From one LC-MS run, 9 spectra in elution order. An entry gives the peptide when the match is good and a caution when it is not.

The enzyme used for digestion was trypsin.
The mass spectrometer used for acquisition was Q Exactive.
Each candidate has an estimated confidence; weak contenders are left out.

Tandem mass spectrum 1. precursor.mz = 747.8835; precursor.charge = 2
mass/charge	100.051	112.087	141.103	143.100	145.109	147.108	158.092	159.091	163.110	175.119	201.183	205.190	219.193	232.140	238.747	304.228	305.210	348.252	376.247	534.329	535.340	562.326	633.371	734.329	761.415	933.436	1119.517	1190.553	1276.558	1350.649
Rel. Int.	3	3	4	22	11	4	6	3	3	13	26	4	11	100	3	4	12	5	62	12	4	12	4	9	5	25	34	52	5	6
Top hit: [iTRAQ8plex]-AWAQTSAAGDGR (more likely than not)
Labelled peaks: y1 at 175.119, y2 at 232.140, y8 at 734.329, y10 at 933.436, y11 at 1119.517, b1 at 376.247, b2 at 562.326, b3 at 633.371, b4 at 761.415, y1-NH3 at 158.092, a1 at 348.252, a2 at 534.329, Imm-R-NH3 at 112.087, Imm-W at 159.091, whole tag at 305.210

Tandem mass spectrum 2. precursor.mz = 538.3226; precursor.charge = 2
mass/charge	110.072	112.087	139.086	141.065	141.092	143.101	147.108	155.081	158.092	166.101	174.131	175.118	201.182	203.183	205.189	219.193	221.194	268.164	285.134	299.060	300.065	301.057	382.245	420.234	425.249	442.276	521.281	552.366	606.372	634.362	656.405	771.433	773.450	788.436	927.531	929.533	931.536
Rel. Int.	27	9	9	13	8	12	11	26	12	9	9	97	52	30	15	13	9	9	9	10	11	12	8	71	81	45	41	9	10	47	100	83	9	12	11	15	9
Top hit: [iTRAQ8plex]-DTLPGLR (about even)
Labelled peaks: y1 at 175.118, y4 at 442.276, y6 at 656.405, b1 at 420.234, b2 at 521.281, b3 at 634.362, b5 at 788.436, y1-NH3 at 158.092, y4-NH3 at 425.249, a3 at 606.372, internal-PG at 155.081, internal-LPG at 268.164, Imm-R-NH3 at 112.087

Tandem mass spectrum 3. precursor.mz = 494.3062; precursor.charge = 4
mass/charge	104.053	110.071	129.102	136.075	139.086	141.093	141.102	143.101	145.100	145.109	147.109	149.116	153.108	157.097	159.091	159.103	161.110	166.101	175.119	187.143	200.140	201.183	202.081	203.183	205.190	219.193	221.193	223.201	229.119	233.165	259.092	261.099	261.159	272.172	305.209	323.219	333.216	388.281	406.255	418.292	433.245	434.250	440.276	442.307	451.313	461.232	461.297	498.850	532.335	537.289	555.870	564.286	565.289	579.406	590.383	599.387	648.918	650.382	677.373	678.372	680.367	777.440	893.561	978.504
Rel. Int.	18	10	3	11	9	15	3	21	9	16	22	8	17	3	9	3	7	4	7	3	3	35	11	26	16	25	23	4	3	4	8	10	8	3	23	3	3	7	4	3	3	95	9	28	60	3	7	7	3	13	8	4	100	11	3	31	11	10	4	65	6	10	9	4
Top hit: [iTRAQ8plex]-EMLVSNLK[iTRAQ8plex]K[iTRAQ8plex] (highly likely)
Calculated monoisotopic mass: 1973.2111 Da; Share of listed intensity explained: 53%; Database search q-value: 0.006
Labelled peaks: y1 at 451.313, y2++ at 442.307, y3++ at 498.850, y4++ at 555.870, y5++ at 599.387, y6++ at 648.918, b1 at 434.250, b2 at 565.289, b3 at 678.372, b4 at 777.440, b6 at 978.504, y5-H2O++ at 590.383, a1 at 406.255, a3 at 650.382, internal-SN at 202.081, Imm-M at 104.053, whole tag at 305.209

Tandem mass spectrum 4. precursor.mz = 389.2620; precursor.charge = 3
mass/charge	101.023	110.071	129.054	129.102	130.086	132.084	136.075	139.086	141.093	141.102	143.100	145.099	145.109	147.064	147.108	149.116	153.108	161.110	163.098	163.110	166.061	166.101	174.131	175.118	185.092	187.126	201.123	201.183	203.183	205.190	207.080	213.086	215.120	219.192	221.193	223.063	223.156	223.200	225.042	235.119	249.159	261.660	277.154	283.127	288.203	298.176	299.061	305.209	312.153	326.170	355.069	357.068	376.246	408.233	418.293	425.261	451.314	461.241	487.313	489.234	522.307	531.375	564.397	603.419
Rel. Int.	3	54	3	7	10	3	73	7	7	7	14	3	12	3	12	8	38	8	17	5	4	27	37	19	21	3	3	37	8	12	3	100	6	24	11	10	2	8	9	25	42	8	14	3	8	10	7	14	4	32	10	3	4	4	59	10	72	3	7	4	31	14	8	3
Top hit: [iTRAQ8plex]-LIIPHLR (more likely than not)
Labelled peaks: y1 at 175.118, y2 at 288.203, y3 at 425.261, y4 at 522.307, y4++ at 261.660, b1 at 418.293, b2 at 531.375, y3-NH3 at 408.233, Imm-H at 110.071, whole tag at 305.209

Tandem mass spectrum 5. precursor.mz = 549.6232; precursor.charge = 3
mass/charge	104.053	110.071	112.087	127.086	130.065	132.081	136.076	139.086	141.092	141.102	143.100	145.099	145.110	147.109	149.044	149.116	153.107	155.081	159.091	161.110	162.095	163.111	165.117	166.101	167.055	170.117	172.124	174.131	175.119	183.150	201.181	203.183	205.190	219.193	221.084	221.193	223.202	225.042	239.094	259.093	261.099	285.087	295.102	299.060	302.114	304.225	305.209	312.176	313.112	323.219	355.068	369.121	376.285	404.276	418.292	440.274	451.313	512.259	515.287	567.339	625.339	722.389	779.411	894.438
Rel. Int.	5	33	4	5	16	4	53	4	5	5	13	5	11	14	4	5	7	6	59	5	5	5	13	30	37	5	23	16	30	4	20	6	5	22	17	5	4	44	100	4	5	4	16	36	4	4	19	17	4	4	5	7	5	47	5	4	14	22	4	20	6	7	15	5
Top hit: [iTRAQ8plex]-VYWDGPLAEHR (almost certain)
Calculated monoisotopic mass: 1645.8519 Da; Share of listed intensity explained: 37%; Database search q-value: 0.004
Labelled peaks: y1 at 175.119, y2 at 312.176, y4 at 512.259, y5 at 625.339, y6 at 722.389, y7 at 779.411, y8 at 894.438, b1 at 404.276, b2 at 567.339, a1 at 376.285, Imm-H at 110.071, Imm-R-NH3 at 112.087, Imm-Y at 136.076, Imm-W at 159.091, whole tag at 305.209

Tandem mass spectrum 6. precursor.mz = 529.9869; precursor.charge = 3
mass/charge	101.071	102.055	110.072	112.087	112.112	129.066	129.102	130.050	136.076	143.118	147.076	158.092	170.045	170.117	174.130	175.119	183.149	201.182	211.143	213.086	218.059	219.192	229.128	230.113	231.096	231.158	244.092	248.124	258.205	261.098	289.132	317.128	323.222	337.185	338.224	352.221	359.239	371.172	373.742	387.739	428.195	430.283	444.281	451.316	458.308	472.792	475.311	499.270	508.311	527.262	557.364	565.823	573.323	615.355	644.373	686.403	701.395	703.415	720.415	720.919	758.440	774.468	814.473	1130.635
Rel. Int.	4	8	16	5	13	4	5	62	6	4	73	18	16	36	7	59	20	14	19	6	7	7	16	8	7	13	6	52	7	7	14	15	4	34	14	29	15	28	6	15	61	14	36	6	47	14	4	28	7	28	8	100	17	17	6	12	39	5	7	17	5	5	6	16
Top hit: none found

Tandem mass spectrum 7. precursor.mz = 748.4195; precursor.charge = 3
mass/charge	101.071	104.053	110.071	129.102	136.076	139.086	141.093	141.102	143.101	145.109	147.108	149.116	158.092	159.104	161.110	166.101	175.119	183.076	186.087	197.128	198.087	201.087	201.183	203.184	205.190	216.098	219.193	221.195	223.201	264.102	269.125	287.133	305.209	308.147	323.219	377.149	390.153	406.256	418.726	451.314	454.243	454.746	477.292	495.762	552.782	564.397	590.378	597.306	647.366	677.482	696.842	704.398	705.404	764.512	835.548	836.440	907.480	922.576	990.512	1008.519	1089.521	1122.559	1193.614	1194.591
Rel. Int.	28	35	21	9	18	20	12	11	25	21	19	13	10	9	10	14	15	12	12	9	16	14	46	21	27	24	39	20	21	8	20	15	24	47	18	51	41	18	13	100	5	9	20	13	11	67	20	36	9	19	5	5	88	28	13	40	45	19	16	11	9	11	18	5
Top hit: no peptide assigned

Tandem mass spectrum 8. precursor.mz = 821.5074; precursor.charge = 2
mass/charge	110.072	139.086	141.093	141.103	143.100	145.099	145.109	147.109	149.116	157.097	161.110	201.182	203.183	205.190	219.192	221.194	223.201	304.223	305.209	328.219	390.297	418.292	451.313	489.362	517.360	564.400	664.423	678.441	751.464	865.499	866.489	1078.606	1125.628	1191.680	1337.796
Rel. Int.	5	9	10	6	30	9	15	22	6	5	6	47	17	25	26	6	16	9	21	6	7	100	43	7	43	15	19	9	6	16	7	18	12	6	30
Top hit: [iTRAQ8plex]-LVFSNVNLK[iTRAQ8plex] (almost certain)
Calculated monoisotopic mass: 1641.0075 Da; Share of listed intensity explained: 51%; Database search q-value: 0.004
Labelled peaks: y1 at 451.313, y2 at 564.400, y3 at 678.441, y7 at 1125.628, b1 at 418.292, b2 at 517.360, b3 at 664.423, b4 at 751.464, b5 at 865.499, b7 at 1078.606, b8 at 1191.680, a1 at 390.297, a2 at 489.362, whole tag at 305.209

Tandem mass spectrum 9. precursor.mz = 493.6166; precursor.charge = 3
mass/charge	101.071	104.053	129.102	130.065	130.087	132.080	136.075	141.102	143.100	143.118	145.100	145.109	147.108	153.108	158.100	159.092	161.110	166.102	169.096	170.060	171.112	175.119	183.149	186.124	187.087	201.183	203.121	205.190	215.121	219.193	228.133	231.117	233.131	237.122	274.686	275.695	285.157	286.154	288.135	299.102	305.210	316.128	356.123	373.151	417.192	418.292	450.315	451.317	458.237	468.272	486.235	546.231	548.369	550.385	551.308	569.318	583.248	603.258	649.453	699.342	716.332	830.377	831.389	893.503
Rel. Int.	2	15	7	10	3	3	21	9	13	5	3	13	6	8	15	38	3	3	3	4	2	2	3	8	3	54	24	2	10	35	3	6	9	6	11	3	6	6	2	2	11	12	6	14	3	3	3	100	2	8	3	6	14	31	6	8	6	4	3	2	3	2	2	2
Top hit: unknown